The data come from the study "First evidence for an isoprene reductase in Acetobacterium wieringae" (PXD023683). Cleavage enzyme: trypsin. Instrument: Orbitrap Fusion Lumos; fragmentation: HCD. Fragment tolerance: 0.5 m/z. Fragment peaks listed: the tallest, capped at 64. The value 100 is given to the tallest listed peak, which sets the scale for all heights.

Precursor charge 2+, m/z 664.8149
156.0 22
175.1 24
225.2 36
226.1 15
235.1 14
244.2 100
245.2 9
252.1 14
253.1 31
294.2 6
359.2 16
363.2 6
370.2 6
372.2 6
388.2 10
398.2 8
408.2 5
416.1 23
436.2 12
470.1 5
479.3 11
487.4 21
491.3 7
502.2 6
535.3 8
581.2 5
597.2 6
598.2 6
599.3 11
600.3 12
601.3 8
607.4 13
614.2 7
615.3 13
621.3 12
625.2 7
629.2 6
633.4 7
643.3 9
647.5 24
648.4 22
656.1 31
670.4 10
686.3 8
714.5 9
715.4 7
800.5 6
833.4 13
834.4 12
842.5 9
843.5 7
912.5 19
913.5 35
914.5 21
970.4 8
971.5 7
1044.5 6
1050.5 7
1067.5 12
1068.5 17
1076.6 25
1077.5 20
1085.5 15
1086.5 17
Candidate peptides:
#1 N[+0.9840]HYAQANGIDPK: 95%
Mods: deamidation on N1; Molecular formula: C57H85N17O20; Precursor mass error: -0.3 ppm; Explained intensity: 56%; Backbone bonds with an ion: 9 of 11; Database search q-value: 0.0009; Precursor neutral mass: 1327.615 Da
Peak labels:
244.2 → y2
225.2 → a2
913.5 → y9
656.1 → precursor-H2O++
253.1 → b2
1076.6 → y10
416.1 → b3
914.5 → y9 13C
1077.5 → y10 13C
1068.5 → b10-NH3
359.2 → y3
1085.5 → b10
235.1 → b2-H2O
607.4 → y11++
615.3 → b5
1067.5 → b10-H2O
388.2 → a3
842.5 → y8
643.3 → y6
714.5 → y7
686.3 → b6
970.4 → b9
398.2 → b3-H2O
598.2 → b5-NH3
800.5 → b7
597.2 → b5-H2O
470.1 → b4-NH3